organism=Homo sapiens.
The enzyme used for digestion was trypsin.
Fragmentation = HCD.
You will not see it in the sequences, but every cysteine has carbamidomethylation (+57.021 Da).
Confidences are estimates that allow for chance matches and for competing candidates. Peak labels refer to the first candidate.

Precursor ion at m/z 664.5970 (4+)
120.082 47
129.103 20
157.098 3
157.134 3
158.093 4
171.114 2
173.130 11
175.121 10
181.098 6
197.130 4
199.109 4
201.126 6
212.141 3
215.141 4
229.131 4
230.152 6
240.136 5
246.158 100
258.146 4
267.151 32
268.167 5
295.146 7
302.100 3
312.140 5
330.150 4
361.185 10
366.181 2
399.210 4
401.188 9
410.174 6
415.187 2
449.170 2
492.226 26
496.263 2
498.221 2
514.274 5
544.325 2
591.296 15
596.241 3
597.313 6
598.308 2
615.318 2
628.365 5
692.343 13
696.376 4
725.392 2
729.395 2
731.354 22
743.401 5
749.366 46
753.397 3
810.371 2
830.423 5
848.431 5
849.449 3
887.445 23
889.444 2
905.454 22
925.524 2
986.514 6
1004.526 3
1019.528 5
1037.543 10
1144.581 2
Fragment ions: 175.121 = y1 +R, 246.158 = y2 +A, 361.185 = y3 +D, 181.098 = y3++, 492.226 = y4 +M, 591.296 = y5 +V, 692.343 = y6 +T, 749.366 = y7 +G, 848.431 = y8 +V, 905.454 = y9 +G, 1004.526 = y10 +V, 295.146 = b2 +FF, 410.174 = b3 +D, 596.241 = b5 +GE, 810.371 = b7 +LT, 1037.543 = b9 +KV, 158.093 = y1-NH3, 229.131 = y2-NH3, 731.354 = y7-H2O, 366.181 = y7-H2O++, 830.423 = y8-H2O, 887.445 = y9-H2O, 986.514 = y10-H2O, 1019.528 = b9-H2O, 267.151 = a2, 129.103 = int(VG-CO), 157.098 = int(VG), 171.114 = int(PT-CO), 173.130 = int(TV-CO), 197.130 = int(VP), 199.109 = int(PT), 201.126 = int(TV), 212.141 = int(TK-H2O), 215.141 = int(LT), 230.152 = int(TK), 240.136 = int(TVG-H2O), 258.146 = int(TVG), 302.100 = int(DGE), 312.140 = int(PTM-H2O), 330.150 = int(PTM), 401.188 = int(PTMA), 415.187 = int(DGEL), 449.170 = int(FDGE), 514.274 = int(PTMAL), 615.318 = int(PTMALT), 120.082 = immonium F
What it could be:
* FFDGELTKVPTMALTVGVGTVMDAR [almost certain]
Mods: none
Chemical formula: C118H191N29O36S2
Calculated mass: 2654.3448 Da
Precursor error: +5.3 ppm
Share of listed intensity explained: 91%
Bonds covered: 15 of 24
Source protein: Glucosamine-6-phosphate deaminase 1 (GNPDA1, P46926)
Location: 173-197
Organism: Homo sapiens
Residues whose order the peaks leave open: G4-E5, L6-T7, K8-V9, P10-T15